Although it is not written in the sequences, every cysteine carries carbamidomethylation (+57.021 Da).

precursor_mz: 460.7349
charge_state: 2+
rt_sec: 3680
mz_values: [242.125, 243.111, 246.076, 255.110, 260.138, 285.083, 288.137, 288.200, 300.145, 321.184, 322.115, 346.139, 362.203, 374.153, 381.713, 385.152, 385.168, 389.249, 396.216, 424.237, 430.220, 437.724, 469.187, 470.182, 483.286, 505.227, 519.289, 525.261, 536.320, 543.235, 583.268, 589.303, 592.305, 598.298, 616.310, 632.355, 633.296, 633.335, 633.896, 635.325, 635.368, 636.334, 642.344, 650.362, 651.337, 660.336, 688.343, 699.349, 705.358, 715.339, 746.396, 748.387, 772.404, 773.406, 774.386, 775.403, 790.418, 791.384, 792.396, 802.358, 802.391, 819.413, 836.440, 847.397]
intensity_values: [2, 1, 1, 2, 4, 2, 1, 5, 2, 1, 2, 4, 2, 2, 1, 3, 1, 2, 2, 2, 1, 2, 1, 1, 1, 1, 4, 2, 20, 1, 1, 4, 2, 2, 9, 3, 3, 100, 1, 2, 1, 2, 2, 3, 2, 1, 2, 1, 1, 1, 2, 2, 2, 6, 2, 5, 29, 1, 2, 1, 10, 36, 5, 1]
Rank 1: TWN(-17.03)FTLR, 0.75; else none of these, 0.25
Interpreted peaks: 260.138 a(2); 288.137 b(2); 288.200 y(2); 346.139 internal N(-17.03)FT; 385.152 b(3); 389.249 y(3); 519.289 y(4)-NH3; 536.320 y(4); 616.310 y(5)-NH3; 633.335 y(5); 802.391 y(6)-NH3; 819.413 y(6)

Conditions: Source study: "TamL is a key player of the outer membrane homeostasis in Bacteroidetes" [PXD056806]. Organism(s): Flavobacterium johnsoniae. Enzyme: trypsin. Instrument: timsTOF Pro.